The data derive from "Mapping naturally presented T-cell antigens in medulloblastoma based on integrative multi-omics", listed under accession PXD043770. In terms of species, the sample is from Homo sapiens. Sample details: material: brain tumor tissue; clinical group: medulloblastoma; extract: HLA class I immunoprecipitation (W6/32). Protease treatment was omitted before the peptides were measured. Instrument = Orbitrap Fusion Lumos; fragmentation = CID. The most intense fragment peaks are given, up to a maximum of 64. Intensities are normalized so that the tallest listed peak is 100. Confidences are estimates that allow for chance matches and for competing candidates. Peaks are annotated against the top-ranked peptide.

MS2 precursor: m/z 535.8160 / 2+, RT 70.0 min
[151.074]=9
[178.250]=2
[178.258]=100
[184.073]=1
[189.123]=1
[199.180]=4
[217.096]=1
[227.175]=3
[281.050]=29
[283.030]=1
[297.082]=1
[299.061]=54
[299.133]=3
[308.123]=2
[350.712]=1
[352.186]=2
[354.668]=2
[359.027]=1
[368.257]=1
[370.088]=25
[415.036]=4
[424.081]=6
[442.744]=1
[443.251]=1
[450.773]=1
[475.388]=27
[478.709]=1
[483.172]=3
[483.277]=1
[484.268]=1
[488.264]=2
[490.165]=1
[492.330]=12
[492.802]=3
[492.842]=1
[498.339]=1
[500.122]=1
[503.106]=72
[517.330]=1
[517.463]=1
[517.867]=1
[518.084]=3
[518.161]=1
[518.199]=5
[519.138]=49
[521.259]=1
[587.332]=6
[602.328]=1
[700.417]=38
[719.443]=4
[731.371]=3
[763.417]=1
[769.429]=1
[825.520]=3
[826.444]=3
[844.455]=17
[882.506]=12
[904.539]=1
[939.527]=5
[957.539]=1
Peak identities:
m/z 189.12: y2
m/z 199.18: a2
m/z 227.18: b2
m/z 352.19: y3
m/z 602.33: y5
m/z 719.44: b6
m/z 731.37: y6
m/z 826.44: y7-H2O
m/z 844.46: y7
m/z 882.51: b7
m/z 939.53: b8
m/z 957.54: y8
Ranking:
1. ILIEHLYGL | fairly confident, 90%
Modifications: none | Calculated monoisotopic mass: 1069.6172 Da | Precursor mass error: +0.2 ppm | Explained intensity: 10% | Bond coverage: 7 of 8 | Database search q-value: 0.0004 | Taxon: Homo sapiens | Measured neutral mass: 1069.617 Da | Residues the ladder does not order: H5-L6